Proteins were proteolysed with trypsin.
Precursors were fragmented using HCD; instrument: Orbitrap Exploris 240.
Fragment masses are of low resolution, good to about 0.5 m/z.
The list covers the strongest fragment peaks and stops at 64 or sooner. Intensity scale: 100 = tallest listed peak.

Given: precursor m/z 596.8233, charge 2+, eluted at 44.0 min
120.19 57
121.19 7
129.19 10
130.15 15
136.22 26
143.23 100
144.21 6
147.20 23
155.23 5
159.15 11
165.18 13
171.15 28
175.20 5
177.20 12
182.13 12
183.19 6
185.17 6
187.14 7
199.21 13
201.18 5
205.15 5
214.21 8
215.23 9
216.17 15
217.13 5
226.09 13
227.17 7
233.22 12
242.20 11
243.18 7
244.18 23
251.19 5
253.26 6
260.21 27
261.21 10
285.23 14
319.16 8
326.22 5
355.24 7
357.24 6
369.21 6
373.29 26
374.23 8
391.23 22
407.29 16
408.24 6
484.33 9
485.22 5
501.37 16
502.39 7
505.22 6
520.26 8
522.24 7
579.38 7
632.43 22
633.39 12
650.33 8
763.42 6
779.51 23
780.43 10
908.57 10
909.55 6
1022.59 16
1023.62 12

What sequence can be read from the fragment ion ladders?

Neutral precursor mass: 1191.632 Da, from m/z 596.8233 at charge 2+.

y ions read from the C-terminal end; the starting point is water plus a proton (19.018):
y1 147.20: +128.18 = K/Q
y2 260.21: +113.01 = L/I
y3 373.29: +113.08 = L/I
y4 501.37: +128.08 = K/Q
y5 632.43: +131.06 = M
y6 779.51: +147.08 = F
y7 908.57: +129.06 = E
y8 1022.59: +114.02 = N
Beyond the last y ion, up to the whole peptide (MH+): 170.05 = a mass that would fit A + V, or G + L/I

b series, reading in from the N-terminus, initial value a proton (1.007):
b2 171.15: +170.14 = a mass that would fit A + V, or G + L/I
b3 285.23: +114.08 = N

Reading, N- to C-terminus: [170.14 Da]NEFM(K/Q)LL(K/Q) (unresolved stretches are given as masses). L = Leu or Ile.

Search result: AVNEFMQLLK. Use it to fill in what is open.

AV accounts for the 170.14 gap (calc. 170.106).
Peptide mass: 1191.632 Da (calculated).

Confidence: almost certain
Explained peaks:
147.20 → y1
260.21 → y2
373.29 → y3
501.37 → y4
632.43 → y5
779.51 → y6
908.57 → y7
1022.59 → y8
171.15 → b2
285.23 → b3
129.19 → y1-H2O
130.15 → y1-NH3
242.20 → y2-H2O
355.24 → y3-H2O
484.33 → y4-NH3
143.23 → a2
120.19 → imm F
374.23 → y3 M+1
502.39 → y4 M+1
780.43 → y6 M+1
909.55 → y7 M+1
1023.62 → y8 M+1